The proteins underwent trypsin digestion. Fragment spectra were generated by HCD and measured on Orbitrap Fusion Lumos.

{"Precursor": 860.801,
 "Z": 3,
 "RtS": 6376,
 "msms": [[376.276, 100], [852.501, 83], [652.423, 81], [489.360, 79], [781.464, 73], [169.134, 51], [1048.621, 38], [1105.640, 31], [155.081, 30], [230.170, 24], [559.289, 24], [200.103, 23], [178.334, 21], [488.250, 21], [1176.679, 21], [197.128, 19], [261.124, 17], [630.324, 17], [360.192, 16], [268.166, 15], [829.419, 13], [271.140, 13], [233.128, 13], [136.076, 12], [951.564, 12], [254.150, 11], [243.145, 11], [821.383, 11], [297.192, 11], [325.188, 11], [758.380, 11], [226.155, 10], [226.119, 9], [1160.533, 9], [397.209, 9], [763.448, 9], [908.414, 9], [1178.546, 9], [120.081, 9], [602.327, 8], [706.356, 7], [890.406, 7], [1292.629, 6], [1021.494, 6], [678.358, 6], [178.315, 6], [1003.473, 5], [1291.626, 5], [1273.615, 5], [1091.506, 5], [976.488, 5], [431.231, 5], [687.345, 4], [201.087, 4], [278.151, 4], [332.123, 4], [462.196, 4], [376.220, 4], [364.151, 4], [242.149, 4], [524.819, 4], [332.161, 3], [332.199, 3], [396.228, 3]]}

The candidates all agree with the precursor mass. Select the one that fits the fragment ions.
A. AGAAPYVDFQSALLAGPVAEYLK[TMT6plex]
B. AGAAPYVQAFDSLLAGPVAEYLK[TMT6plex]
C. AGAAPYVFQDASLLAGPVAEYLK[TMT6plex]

B
How many b and y ions match? 15 for A, 19 for B and 16 for C.

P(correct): 99%
Marked peaks: y1+ (376.276); y2+ (489.360); y3+ (652.423); y4+ (781.464); y5+ (852.501); y6+ (951.564); y7+ (1048.621); y7++ (524.819); y8+ (1105.640); y9+ (1176.679); b3+ (200.103); b4+ (271.140); b7+ (630.324); b8+ (758.380); b9+ (829.419); b10+ (976.488); b11+ (1091.506); b12+ (1178.546); b13+ (1291.626); y4-H2O+ (763.448); b12-H2O+ (1160.533); b13-H2O+ (1273.615); a4+ (243.145); a7+ (602.327); internal GP (155.081); internal PV-CO (169.134); internal PV (197.128); internal AE (201.087); internal AGP (226.119); internal PY-CO (233.128); internal LAG (242.149); internal GPV (254.150); internal PY (261.124); internal PVA (268.166); internal AGPV (325.188); internal APY (332.161); internal PYV (360.192); internal AEY (364.151); internal PVAE (397.209); internal APYV (431.231); internal QAFD (462.196); internal PYVQ (488.250); internal PYVQA (559.289); internal PYVQAF (706.356); immonium F (120.081); immonium Y (136.076); cleaved tag (230.170); b13+ isotope (1292.629)